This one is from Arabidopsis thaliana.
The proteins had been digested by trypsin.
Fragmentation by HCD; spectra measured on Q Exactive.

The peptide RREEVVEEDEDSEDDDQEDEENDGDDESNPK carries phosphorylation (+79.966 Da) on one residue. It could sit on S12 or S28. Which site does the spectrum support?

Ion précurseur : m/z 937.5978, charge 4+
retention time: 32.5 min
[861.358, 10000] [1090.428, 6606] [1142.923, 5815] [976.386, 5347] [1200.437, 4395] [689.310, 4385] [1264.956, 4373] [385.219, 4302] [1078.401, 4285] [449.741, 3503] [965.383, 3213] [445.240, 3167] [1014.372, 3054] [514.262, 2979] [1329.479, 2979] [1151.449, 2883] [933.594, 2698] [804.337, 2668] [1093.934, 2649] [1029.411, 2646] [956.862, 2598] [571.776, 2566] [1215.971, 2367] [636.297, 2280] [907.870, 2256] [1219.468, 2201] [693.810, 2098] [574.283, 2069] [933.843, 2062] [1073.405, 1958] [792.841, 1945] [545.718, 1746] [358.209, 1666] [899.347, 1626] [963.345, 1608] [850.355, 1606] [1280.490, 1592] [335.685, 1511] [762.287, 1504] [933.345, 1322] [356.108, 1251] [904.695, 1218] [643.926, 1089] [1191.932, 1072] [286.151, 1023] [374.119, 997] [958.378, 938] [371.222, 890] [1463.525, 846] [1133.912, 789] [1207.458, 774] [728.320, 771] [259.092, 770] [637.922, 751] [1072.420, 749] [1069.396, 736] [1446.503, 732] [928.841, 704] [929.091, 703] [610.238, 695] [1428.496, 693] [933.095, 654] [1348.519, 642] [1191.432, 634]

The site of modification is S12; the peptide is RREEVVEEDEDS(+79.97)EDDDQEDEENDGDDESNPK. For y8 at 861.358, y10 at 1090.428 and b18 2+ at 1142.923, S12 gives a match and placement on S28 gives none.

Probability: 0.99
Fragment matches:
259.092 → int. EE
286.151 → b4 2+
335.685 → b5 2+
356.108 → int. EED-H2O
358.209 → y3
374.119 → int. EED
385.219 → b6 2+
445.240 → y4
449.741 → b7 2+
514.262 → b8 2+
545.718 → y10 2+
571.776 → b9 2+
574.283 → y5
610.238 → y11 2+
636.297 → b10 2+
689.310 → y6
693.810 → b11 2+
728.320 → b12-H3PO4 2+
762.287 → b18 3+
792.841 → b13-H3PO4 2+
804.337 → y7
850.355 → b14-H3PO4 2+
861.358 → y8
899.347 → b14 2+
907.870 → b15-H3PO4 2+
933.095 → precursor-H2O 4+
933.345 → precursor-NH3 4+
933.594 → precursor-NH3 4+ isotope
933.843 → precursor-NH3 4+ 2nd isotope
956.862 → b15 2+
958.378 → y9-H2O
965.383 → b16-H3PO4 2+
976.386 → y9
1014.372 → b16 2+
1029.411 → b17-H3PO4 2+
1069.396 → b17-H2O 2+
1072.420 → y10-H2O
1073.405 → y10-NH3
1078.401 → b17 2+
1090.428 → y10
1093.934 → b18-H3PO4 2+
1133.912 → b18-H2O 2+
1142.923 → b18 2+
1151.449 → b19-H3PO4 2+
1191.432 → b19-H2O 2+
1191.932 → b19-NH3 2+
1200.437 → b19 2+
1215.971 → b20-H3PO4 2+
1219.468 → y11
1264.956 → b20 2+
1280.490 → b21-H3PO4 2+
1329.479 → b21 2+
1348.519 → y12
1446.503 → y13-NH3